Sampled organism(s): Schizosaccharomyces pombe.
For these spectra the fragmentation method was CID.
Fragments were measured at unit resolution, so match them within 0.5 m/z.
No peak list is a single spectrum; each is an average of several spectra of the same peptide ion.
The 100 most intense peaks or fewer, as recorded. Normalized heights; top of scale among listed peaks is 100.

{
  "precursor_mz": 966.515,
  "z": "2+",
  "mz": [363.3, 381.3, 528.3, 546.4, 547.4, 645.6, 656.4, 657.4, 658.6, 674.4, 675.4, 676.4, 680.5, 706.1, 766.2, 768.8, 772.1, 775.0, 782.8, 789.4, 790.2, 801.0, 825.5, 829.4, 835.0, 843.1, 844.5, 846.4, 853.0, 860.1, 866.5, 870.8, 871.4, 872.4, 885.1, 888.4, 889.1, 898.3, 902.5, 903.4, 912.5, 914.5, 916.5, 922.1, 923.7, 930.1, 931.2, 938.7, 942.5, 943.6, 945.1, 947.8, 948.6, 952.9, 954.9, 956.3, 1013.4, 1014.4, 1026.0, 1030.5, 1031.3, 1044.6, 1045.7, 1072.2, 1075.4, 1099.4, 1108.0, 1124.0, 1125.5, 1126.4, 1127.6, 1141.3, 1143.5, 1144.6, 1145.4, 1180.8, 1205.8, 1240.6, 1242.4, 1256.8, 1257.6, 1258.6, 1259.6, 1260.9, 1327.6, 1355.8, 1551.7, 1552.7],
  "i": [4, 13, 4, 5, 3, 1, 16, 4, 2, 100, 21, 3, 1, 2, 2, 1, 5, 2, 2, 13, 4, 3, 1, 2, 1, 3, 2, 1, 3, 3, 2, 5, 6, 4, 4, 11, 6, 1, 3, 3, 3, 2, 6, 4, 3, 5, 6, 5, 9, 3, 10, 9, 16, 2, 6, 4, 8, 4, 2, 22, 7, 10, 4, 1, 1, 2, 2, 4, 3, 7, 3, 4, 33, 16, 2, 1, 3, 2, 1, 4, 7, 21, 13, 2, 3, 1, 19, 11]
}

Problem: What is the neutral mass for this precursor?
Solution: 1931.015 Da, obtained as 2 × (m/z − 1.00728).

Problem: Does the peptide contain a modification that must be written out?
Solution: Negative.

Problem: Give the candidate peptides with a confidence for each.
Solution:
* NVFDEAIVAALDPPVPHK 99%

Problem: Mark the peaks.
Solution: 381.3 y3, 656.4 y6-H2O, 674.4 y6, 675.4 y6 M+1, 789.4 b7 or y7, 860.1 y16++, 871.4 b8-NH3, 872.4 b8-NH3 M+1, 888.4 b8, 902.5 y8, 942.5 b9-NH3, 943.6 b9-NH3 M+1, 1013.4 b10-NH3, 1014.4 b10-NH3 M+1, 1030.5 b10, 1031.3 b10 M+1, 1044.6 y10, 1045.7 y10 M+1, 1143.5 y11 or b11, 1240.6 b12-H2O, 1256.8 y12, 1258.6 b12, 1259.6 b12 M+1, 1551.7 b15, 1552.7 b15 M+1